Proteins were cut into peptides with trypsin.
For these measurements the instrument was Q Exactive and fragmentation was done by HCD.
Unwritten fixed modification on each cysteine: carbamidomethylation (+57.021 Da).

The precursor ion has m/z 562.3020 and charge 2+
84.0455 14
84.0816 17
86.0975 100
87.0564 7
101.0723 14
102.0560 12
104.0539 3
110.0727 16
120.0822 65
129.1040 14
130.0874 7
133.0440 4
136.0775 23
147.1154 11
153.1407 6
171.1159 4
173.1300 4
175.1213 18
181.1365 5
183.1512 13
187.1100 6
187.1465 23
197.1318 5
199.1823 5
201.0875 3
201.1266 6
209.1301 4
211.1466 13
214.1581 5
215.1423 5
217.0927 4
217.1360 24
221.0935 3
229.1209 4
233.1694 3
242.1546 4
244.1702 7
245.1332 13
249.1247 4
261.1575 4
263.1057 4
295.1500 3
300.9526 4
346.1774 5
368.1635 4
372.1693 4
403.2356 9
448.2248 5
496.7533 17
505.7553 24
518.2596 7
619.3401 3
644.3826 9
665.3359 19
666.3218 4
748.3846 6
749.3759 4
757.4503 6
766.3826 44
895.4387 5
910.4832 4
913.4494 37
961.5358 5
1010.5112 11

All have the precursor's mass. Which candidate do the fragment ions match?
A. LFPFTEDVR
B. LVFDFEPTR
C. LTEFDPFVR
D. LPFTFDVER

Candidate D, LPFTFDVER.

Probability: 99%
What each peak is:
  86.0975 Imm-L/I
  120.0822 Imm-F
  766.3826 y(6)
  913.4494 y(7)
  217.1360 internal-PF-CO
  505.7553 y(8)^2
  665.3359 y(5)
  175.1213 y(1)
  496.7533 y(8)-H2O^2
  84.0455 Imm-E-H2O
  211.1466 b(2)
  183.1512 a(2)
  245.1332 internal-PF
  102.0560 Imm-E
  1010.5112 y(8)
  403.2356 y(3)
  518.2596 y(4)
  748.3846 y(6)-H2O
  201.1266 internal-VE-CO
  895.4387 y(7)-H2O
  448.2248 y(7)-H2O^2
  263.1057 internal-FD
  229.1209 internal-VE
  249.1247 internal-FT